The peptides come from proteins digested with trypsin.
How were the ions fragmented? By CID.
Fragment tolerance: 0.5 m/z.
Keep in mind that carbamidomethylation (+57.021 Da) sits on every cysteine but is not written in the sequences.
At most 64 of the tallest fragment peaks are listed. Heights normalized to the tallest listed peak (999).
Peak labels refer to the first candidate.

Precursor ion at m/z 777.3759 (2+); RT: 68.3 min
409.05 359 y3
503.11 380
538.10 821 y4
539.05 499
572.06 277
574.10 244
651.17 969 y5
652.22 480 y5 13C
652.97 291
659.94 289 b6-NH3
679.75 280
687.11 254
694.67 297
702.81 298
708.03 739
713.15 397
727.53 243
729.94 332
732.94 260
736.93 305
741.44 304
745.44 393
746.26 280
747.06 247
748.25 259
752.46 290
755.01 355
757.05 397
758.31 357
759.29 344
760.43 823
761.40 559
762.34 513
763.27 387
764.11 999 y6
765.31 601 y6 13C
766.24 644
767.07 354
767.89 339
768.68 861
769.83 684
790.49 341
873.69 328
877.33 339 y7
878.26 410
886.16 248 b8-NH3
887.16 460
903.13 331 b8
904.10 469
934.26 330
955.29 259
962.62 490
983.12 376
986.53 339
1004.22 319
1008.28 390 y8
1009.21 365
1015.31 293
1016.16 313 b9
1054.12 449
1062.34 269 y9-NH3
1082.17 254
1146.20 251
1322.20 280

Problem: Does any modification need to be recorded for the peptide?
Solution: The answer is no.

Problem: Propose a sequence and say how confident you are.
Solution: CANEAMLIIEAYR
Posterior probability: 0.99